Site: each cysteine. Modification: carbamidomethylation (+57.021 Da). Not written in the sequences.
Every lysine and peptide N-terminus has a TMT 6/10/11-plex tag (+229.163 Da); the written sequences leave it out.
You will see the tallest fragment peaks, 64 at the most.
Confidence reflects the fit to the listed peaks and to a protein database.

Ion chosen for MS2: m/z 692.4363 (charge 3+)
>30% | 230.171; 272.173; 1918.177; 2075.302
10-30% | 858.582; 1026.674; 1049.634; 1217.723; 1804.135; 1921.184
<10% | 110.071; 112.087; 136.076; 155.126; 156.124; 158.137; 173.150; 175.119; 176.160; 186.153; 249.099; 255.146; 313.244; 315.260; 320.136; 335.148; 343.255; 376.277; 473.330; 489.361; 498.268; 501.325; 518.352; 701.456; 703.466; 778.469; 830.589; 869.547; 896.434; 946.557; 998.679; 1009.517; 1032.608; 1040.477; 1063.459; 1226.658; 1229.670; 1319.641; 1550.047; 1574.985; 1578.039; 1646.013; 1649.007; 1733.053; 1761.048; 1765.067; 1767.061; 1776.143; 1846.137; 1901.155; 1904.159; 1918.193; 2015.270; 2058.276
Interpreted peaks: 175.119 -> y1+ +R, 272.173 -> y2+ +P, 498.268 -> y4+ +PE, 1049.634 -> y7+ +PPK, 1217.723 -> y9+ +PA, 1574.985 -> y10+ +K, 1646.013 -> y11+ +A, 1733.053 -> y12+ +S, 343.255 -> b1+ +L, 501.325 -> b3+ +SA, 858.582 -> b4+ +K, 1026.674 -> b6+ +PA, 1578.039 -> b9+ +PPK, 1804.135 -> b11+ +PE, 255.146 -> y2-NH3+, 1032.608 -> y7-NH3+, 315.260 -> a1+, 473.330 -> a3+, 830.589 -> a4+, 998.679 -> a6+, 1550.047 -> a9+, 1776.143 -> a11+, 2075.302 -> prec+, 778.469 -> int. PPKPE, 112.087 -> imm R-NH3, 230.171 -> tag ion
ID: LSAKPAPPKPEPR (near certain)
Mods: only the fixed ones | Chemical formula: C87[13C]12H166N21[15N]3O23 | Calculated mass: 2074.2871 Da | Mass error: -0.0 ppm | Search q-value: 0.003 | From protein: High mobility group nucleosome-binding domain-containing protein 4 (HMGN4, O00479) | Protein's organism: Homo sapiens | Neutral mass: 2074.287 Da | Stretches of unproven order: P5-A6, P7-K9, P10-E11

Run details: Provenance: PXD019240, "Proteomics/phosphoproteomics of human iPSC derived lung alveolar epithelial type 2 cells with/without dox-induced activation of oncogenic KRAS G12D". Sampled organism(s): Homo sapiens. Conditions of this sample: strain: iPSC line with NKX2-1 GFP and SFTPC tdTomato reporters; material: iPSC-derived alveolar epithelial type 2 cells; genotype: doxycycline-inducible KRAS G12D in AAVS1; extract: whole proteome; tmt mix: doxycycline vs vehicle. The proteins had been digested by trypsin. Measured on Q Exactive HF-X. Multiply charged fragments may be listed at their singly charged m/z, since the data were charge-deconvoluted.